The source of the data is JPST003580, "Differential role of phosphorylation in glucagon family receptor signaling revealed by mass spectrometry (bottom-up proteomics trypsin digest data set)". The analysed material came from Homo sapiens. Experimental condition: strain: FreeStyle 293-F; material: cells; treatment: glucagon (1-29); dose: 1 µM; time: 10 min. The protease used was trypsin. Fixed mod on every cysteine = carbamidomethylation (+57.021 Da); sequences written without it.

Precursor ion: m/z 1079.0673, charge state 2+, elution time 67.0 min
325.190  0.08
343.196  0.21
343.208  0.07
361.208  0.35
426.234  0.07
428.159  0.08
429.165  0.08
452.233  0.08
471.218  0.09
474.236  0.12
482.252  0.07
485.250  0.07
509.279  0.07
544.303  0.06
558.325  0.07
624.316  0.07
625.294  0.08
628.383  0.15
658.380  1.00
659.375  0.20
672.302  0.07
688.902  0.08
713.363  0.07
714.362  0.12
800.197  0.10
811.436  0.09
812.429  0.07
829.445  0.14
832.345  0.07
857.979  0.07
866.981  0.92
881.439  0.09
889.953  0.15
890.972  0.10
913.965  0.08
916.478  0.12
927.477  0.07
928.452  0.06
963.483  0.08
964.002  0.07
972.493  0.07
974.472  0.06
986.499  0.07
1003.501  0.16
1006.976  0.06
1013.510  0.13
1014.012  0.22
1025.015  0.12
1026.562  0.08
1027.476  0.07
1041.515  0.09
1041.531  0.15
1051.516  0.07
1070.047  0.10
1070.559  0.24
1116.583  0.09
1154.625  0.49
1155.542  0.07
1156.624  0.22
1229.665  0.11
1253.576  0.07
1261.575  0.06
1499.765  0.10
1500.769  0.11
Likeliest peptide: SIFHEVSQLISSGNPTVQTL (confidence 0.99)
Mods: none
Formula: C95H153N25O32
Precursor error: +4.0 ppm
Intensity explained: 51%
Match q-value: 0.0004
Protein: Exportin-4 (XPO4, Q9C0E2)
Residues: 136-155
Observed mass: 2156.120 Da
Cleavage: one end was not made by the enzyme
Order not shown by the fragments: S1-H4, E5-V6, S7-Q8, G13-N14, P15-V17, Q18-T19
Peak assignments: 343.196 y3-H2O | 361.208 y3 | 426.234 int(PTVQ) | 485.250 b4 | 544.303 y5-NH3 | 658.380 y6 | 713.363 b6 | 811.436 y8-H2O | 812.429 y8-NH3 | 829.445 y8 | 889.953 b17-H2O^2 | 916.478 y9 | 928.452 b8 | 1003.501 y10 | 1013.510 b19^2 | 1014.012 b19^2 iso1 | 1026.562 y19-H2O^2 | 1041.531 b9 | 1070.047 parent-H2O^2 | 1070.559 parent-NH3^2 | 1116.583 y11 | 1154.625 b10 | 1229.665 y12 | 1499.765 b14 | 1500.769 b14 iso1